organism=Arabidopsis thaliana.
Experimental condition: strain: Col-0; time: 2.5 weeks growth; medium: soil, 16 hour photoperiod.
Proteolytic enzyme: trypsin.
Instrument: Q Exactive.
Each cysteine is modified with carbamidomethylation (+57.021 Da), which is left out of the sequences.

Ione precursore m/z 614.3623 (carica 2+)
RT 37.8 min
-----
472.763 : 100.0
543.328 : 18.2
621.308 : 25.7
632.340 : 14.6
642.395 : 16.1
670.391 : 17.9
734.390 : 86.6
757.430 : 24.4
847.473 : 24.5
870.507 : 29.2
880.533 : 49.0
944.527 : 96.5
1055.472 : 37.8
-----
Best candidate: LGLPILNVM(ox)NK
Probability correct: 0.90
Monoisotopic mass: 1226.7057 Da | Precursor error: +3.6 ppm | Explained intensity: 74% | Cleavages seen: 4 of 10 | Measured neutral mass: 1226.710 Da
Explained peaks: 472.763 -> y8++, 944.527 -> y8, 734.390 -> y6, 880.533 -> y8-CH4SO, 621.308 -> y5, 847.473 -> y7, 670.391 -> y6-CH4SO